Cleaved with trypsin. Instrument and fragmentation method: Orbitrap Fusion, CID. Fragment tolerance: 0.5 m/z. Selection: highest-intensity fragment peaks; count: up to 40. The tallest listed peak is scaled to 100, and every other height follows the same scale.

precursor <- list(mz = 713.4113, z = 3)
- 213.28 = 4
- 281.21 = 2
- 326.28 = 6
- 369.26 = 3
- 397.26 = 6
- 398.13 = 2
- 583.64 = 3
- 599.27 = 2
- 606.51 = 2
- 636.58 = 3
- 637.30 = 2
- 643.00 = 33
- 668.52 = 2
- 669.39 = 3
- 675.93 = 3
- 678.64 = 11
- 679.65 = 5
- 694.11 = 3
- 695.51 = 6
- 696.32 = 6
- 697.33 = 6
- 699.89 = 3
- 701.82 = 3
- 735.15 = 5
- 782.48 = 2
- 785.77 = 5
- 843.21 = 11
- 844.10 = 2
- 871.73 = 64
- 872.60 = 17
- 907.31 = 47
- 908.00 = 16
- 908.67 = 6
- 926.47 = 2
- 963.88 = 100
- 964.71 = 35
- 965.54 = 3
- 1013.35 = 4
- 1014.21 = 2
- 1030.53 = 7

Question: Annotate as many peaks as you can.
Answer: 678.64 = y11++, 735.15 = y12++, 843.21 = y14++, 871.73 = y15++, 907.31 = y16++, 963.88 = y17++, 1013.35 = y18++, 213.28 = b2, 326.28 = b3, 397.26 = b4, 782.48 = y6-H2O, 643.00 = y10++ or y17+++, 398.13 = b4 M+1

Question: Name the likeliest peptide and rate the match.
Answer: IVIAGDTLANEQIQVLRER
Chance of being right: 99%